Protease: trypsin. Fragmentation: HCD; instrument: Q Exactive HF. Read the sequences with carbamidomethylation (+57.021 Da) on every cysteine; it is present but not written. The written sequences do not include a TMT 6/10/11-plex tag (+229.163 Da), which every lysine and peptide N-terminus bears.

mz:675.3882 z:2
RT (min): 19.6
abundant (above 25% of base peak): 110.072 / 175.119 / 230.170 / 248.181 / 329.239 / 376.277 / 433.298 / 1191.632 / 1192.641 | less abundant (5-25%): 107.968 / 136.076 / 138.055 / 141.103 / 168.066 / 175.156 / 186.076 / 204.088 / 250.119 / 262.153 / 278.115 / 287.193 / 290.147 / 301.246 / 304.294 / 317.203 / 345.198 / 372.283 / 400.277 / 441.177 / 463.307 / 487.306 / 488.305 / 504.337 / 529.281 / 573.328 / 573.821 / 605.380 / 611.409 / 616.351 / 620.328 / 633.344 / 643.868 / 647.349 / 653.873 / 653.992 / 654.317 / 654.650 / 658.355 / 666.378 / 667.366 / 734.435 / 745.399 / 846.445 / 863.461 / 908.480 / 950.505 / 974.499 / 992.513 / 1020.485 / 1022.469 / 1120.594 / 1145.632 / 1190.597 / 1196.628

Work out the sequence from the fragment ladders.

The precursor at m/z 675.3882, charge 2+, has a neutral mass of 1348.762 Da.

y ladder as read from the C-terminus, with water plus a proton (19.018) as the base:
y1 376.277: +357.259 = K(+229.16)
y2 504.337: +128.060 = Q
y3 605.380: +101.043 = T
y4 734.435: +129.055 = E
y5 863.461: +129.026 = E
y6 950.505: +87.044 = S
Intact peptide (MH+) less the final y ion: 399.26 = a gap that may be A + V, or G + L/I, after taking off the terminal +229.16 (this step gives no order)

Beginning at a proton (1.007), read the b ions from the N-terminus:
b1 287.193: +286.186 = G with the terminal +229.16
b2 400.277: +113.084 = L/I
b3 487.306: +87.029 = S
b4 616.351: +129.045 = E
b5 745.399: +129.048 = E
b6 846.445: +101.046 = T
b7 974.499: +128.054 = Q
Spacing between the final b ion and MH+ minus water: 357.26 = K(+229.16)

The peptide matched here is GISEETQK; its mass is calculated as 1348.760 Da. The masses do not tell L from I, so that choice is not read from the ladders.

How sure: 99%
Ion assignments: 376.277 [y1]; 504.337 [y2]; 605.380 [y3]; 734.435 [y4]; 863.461 [y5]; 950.505 [y6]; 287.193 [b1]; 400.277 [b2]; 487.306 [b3]; 616.351 [b4]; 745.399 [b5]; 846.445 [b6]; 974.499 [b7]; 372.283 [a2]; 666.378 [precursor-18^2+]; 230.170 [intact tag]